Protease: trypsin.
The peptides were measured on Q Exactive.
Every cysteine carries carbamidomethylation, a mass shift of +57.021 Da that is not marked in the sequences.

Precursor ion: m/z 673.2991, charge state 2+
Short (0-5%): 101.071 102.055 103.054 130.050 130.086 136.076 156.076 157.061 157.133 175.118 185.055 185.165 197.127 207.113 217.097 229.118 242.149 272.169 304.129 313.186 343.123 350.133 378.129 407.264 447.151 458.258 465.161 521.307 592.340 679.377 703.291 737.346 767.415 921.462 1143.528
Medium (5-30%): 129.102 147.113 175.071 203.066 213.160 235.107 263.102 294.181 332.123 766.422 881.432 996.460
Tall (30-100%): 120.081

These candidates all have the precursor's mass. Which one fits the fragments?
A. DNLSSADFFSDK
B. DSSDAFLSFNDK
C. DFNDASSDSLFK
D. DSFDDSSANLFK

D

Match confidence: high
Peak labels: y1 +K 147.113 | y2 +F 294.181 | y3 +L 407.264 | y4 +N 521.307 | y5 +A 592.340 | y6 +S 679.377 | y8 +DS 881.432 | y9 +D 996.460 | y10 +F 1143.528 | b2 +DS 203.066 | b3 +F 350.133 | b4 +D 465.161 | y1-H2O 129.102 | y1-NH3 130.086 | b2-H2O 185.055 | b3-H2O 332.123 | b4-H2O 447.151 | a2 175.071 | int(SF-CO) 207.113 | int(SF-H2O) 217.097 | int(SF) 235.107 | int(FD) 263.102 | int(FDD) 378.129 | Imm-F 120.081